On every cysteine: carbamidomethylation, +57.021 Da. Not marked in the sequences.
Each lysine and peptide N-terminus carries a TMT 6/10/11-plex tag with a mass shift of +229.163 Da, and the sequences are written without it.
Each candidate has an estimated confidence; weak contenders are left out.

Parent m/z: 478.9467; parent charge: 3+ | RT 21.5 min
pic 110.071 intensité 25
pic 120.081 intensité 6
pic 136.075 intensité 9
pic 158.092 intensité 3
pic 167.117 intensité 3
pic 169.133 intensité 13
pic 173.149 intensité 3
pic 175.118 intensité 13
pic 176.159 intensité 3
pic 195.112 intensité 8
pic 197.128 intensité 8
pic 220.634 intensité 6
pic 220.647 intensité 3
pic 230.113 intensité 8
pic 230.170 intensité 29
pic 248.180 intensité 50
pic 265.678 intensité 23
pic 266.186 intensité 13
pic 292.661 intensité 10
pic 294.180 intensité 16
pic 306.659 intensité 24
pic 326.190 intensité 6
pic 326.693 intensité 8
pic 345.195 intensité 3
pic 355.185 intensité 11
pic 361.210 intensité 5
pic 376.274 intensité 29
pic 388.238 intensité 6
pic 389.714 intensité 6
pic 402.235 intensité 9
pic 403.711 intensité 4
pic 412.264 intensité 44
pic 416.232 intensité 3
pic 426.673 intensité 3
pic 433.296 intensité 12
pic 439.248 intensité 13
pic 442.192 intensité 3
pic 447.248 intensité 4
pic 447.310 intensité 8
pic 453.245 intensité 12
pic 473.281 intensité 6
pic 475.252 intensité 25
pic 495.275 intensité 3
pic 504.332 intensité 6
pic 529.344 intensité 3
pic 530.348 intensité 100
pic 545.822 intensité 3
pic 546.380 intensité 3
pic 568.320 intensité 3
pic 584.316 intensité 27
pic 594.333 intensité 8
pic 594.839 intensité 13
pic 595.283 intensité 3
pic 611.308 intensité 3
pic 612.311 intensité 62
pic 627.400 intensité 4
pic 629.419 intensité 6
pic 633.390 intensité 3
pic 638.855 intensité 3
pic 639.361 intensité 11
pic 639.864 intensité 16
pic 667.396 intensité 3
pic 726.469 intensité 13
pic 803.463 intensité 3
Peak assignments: {"376.274": "y1", "433.296": "y2", "530.348": "y3", "265.678": "y3 2+", "629.419": "y4", "726.469": "y5", "412.264": "y6 2+", "361.210": "b1", "475.252": "b2", "612.311": "b3", "306.659": "b3 2+", "355.185": "b4 2+", "403.711": "b5 2+", "453.245": "b6 2+", "595.283": "b3-NH3", "584.316": "a3", "167.117": "int(PP-CO)", "169.133": "int(PV-CO)", "195.112": "int(PP)", "197.128": "int(PV)", "294.180": "int(PPV)", "110.071": "imm. H", "230.170": "tag ion"}
Interpretation: MNHPPVPGK, 0.99
Elemental formula: C59[13C]8H109N15[15N]2O15S
Precursor mass error: -2.5 ppm
Matched intensity: 64%
Cleavages seen: 8 of 8
Protein: DUF4198 domain-containing protein (DQK91_18590, A0A6P1ZCS2)
Residues: 194-202
Taxon: Oceanidesulfovibrio marinus

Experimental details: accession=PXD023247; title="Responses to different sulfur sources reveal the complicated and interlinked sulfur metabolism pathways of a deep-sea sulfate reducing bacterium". The sample material stems from Oceanidesulfovibrio marinus. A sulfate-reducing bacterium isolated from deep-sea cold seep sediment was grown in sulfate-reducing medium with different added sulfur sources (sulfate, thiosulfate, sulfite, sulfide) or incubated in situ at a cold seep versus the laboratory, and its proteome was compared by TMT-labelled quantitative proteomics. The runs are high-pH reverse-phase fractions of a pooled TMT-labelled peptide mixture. Sample conditions: run type: fraction series; strain: CS1; material: cells. Cleaved with trypsin. Precursors were fragmented using HCD; instrument: Q Exactive Plus.